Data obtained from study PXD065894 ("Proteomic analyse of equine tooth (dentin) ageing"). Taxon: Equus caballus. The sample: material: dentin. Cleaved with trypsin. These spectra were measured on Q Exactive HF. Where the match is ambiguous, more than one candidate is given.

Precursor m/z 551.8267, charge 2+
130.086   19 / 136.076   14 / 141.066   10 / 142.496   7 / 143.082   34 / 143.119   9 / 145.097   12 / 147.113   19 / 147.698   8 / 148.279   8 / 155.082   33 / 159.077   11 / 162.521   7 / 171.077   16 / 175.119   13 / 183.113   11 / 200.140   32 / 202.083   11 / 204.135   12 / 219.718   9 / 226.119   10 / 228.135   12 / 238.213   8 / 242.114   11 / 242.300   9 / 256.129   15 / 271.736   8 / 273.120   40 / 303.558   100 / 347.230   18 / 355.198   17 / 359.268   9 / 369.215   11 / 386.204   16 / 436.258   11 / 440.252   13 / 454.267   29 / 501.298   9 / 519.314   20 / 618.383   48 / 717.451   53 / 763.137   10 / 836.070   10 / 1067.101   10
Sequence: ASNLVVTATVK
Match probability: 0.99
PTMs: none
Molecular formula: C48H87N13O16
Calculated monoisotopic mass: 1101.6394 Da
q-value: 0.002
Source protein: Procollagen C-endopeptidase enhancer (PCOLCE, F6WZ69)
Precursor neutral mass: 1101.639 Da
Order not fixed by the main ion series: A1-S2, T7-A8, T9-V10
Marked peaks:
130.086   19 "y1-17" / 136.076   14 "unassigned" / 141.066   10 "b2-18" / 142.496   7 "unassigned" / 143.082   34 "unassigned" / 143.119   9 "unassigned" / 145.097   12 "unassigned" / 147.113   19 "y1" / 147.698   8 "unassigned" / 148.279   8 "unassigned" / 155.082   33 "unassigned" / 159.077   11 "b2" / 162.521   7 "unassigned" / 171.077   16 "unassigned" / 175.119   13 "unassigned" / 183.113   11 "unassigned" / 200.140   32 "unassigned" / 202.083   11 "unassigned" / 204.135   12 "unassigned" / 219.718   9 "unassigned" / 226.119   10 "unassigned" / 228.135   12 "unassigned" / 238.213   8 "unassigned" / 242.114   11 "unassigned" / 242.300   9 "unassigned" / 256.129   15 "unassigned" / 271.736   8 "unassigned" / 273.120   40 "b3" / 303.558   100 "unassigned" / 347.230   18 "y3" / 355.198   17 "unassigned" / 359.268   9 "unassigned" / 369.215   11 "unassigned" / 386.204   16 "b4" / 436.258   11 "unassigned" / 440.252   13 "unassigned" / 454.267   29 "unassigned" / 501.298   9 "unassigned" / 519.314   20 "y5" / 618.383   48 "y6" / 717.451   53 "y7" / 763.137   10 "unassigned" / 836.070   10 "unassigned" / 1067.101   10 "unassigned"